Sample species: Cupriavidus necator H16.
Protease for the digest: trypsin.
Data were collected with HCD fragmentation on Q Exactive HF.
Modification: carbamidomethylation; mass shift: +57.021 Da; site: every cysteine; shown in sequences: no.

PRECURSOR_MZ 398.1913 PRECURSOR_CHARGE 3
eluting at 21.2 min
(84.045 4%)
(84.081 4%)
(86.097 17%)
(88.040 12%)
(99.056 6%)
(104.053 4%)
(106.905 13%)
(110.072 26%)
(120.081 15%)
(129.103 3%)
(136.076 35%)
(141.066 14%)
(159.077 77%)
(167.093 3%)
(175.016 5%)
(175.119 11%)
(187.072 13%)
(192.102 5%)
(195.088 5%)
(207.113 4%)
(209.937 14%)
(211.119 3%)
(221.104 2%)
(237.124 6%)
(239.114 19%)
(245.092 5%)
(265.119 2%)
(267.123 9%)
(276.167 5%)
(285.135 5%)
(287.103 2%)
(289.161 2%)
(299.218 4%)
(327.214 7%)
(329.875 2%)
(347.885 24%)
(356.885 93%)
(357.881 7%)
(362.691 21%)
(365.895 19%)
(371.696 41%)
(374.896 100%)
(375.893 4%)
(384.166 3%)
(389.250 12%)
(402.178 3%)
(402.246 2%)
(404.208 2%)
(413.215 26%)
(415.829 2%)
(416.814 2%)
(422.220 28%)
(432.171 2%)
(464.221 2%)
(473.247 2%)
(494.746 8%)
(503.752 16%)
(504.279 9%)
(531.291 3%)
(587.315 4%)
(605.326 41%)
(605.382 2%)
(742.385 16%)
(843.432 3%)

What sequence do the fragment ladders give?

The precursor has m/z 398.1913 and charge 3+, which gives a neutral mass of 1191.552 Da.

The y series goes from the C-terminus, and its starting value is water plus a proton (19.018):
y1 175.119: +156.101 = R
y2 276.167: +101.048 = T
y3 389.250: +113.083 = L/I
y4 504.279: +115.029 = D
y5 605.326: +101.047 = T
y6 742.385: +137.059 = H
y7 843.432: +101.047 = T
Between the last y ion and the whole peptide (MH+): 349.13 = a gap that may be W + Y (this step gives no order)

Together the steps give <349.13>THTDLTR, with each open stretch written as its mass. L is written for L/I.

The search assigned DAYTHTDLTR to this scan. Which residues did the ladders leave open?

- DAY: calculated 349.127, observed 349.13
Its calculated mass is 1191.552 Da, and the precursor gives 1191.552.

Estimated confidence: 99%
Matched peaks:
| m/z | ion |
|---|---|
| 159.077 | a2 |
| 605.326 | y5 |
| 371.696 | y6++ |
| 136.076 | Imm-Y |
| 422.220 | y7++ |
| 413.215 | y7-H2O++ |
| 110.072 | Imm-H |
| 362.691 | y6-H2O++ |
| 239.114 | int TH |
| 86.097 | Imm-L/I |
| 503.752 | y8++ |
| 742.385 | y6 |
| 187.072 | b2 |
| 389.250 | y3 |
| 88.040 | a1 |
| 175.119 | y1 |
| 504.279 | y4 |
| 494.746 | y8-H2O++ |
| 237.124 | int YT-CO |
| 276.167 | y2 |
| 587.315 | y5-H2O |
| 402.178 | int YTH |
| 211.119 | int TH-CO |
| 843.432 | y7 |
| 384.166 | int YTH-H2O |
| 265.119 | int YT |
| 221.104 | int TH-H2O |